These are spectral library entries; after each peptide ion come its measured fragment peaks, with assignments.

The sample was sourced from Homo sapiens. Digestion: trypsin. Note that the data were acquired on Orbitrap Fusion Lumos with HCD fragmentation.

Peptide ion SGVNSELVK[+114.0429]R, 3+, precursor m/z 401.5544
113.470   10
115.050   11
117.065   23 (a2)
120.080   13
129.102   41
130.086   12
143.043   12
147.112   14
157.134   17
175.119   90 (y1)
178.205   22
178.224   71
185.163   15
199.180   22
202.082   32 (int(NS))
217.080   22 (int(SE))
221.084   19
225.043   39
239.095   15
258.776   13
258.891   13
295.103   34
360.236   20
384.204   18
417.258   62 (y2)
427.179   18
460.300   14
516.327   100 (y3)
517.324   19
618.306   21
629.409   69 (y4)
630.403   19
758.450   25 (y5)
843.164   15
845.484   28 (y6)
P(correct): 0.99

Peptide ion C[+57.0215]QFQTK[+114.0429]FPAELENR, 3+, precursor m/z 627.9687
178.065   9
178.204   16
178.224   44
187.143   5
213.358   5
231.113   7
289.097   22 (b2)
289.161   10 (y2)
375.174   6
376.305   6
414.716   30 (y7(2+))
418.206   8 (y3)
423.192   6
436.164   11 (b3)
436.433   6
459.476   6
505.238   7 (int(QFQT))
513.748   7
531.290   17 (y4)
660.336   18 (y5)
731.369   27 (y6)
760.379   16
760.877   18
817.418   7
828.422   100 (y7)
906.397   10
907.412   7 (b6)
975.484   19 (y8)
1069.551   7
1313.150   7
P(correct): 0.99

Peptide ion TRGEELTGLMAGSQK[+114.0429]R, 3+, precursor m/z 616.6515
175.118   12 (y1)
178.219   68
203.084   8 (int(MA))
243.032   7
272.176   12
374.184   6
380.706   17 (y6(2+))
413.707   12 (b8-H2O(2+))
417.257   7 (y2)
446.224   7 (y7(2+))
479.256   18 (b9(2+))
545.317   8 (y3)
573.264   15 (b5)
632.348   22 (y4)
633.360   8
678.183   8
686.349   17 (b6)
689.369   95 (y5)
704.362   7
741.703   13
743.369   8 (y6-NH3)
746.421   8
760.407   99 (y6)
770.376   30 (b7-NH3)
771.708   9
844.417   100 (b8)
891.447   64 (y7)
929.507   14 (a9)
932.481   17
933.472   13
957.498   93 (b9)
1060.514   11
1061.540   10 (y9)
1088.546   17 (b10)
P(correct): 0.99